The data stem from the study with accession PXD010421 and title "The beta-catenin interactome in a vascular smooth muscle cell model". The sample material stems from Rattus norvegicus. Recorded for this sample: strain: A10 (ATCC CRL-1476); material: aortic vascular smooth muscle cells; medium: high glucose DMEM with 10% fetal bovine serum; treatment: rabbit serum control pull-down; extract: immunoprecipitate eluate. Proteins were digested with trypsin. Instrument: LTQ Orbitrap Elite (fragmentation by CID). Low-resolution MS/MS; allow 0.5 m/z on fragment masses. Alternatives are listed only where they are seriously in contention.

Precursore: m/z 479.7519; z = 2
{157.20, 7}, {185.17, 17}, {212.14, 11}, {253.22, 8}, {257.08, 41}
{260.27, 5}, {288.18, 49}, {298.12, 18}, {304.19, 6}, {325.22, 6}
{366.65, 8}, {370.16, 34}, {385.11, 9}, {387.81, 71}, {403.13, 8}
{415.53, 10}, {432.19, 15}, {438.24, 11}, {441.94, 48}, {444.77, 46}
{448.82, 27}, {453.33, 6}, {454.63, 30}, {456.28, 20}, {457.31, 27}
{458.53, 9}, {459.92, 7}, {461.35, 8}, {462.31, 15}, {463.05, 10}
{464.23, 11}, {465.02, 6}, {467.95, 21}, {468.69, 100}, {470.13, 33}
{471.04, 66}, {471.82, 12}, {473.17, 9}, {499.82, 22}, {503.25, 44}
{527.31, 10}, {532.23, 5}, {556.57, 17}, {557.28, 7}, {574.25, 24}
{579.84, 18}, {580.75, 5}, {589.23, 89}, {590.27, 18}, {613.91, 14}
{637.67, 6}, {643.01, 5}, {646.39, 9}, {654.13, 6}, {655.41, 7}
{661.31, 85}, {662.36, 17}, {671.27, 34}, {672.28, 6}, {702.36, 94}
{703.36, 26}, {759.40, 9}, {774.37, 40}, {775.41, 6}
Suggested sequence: (+57.02)-AQLGEDIR (confidence 0.85)
PTMs: carbamidomethylation on the N-terminus | Molecular formula: C39H67N13O15 | Calculated mass: 957.4880 Da | Precursor error: +1.3 ppm | Intensity explained: 32% | Backbone bonds with an ion: 5 of 7 | From protein: RCG52996, isoform CRA_a (Tfg, Q6AYR1) | Location: 15-22 | Species: Rattus norvegicus | Order not fixed by the main ion series: A1-Q2, I7-R8
Marked peaks:
b2	257.08
y2	288.18
b3	370.16
y3	403.13
parent-H2O++	471.04
y4	532.23
y5	589.23
y5 13C	590.27
b6	671.27
b6 13C	672.28
y6	702.36
y6 13C	703.36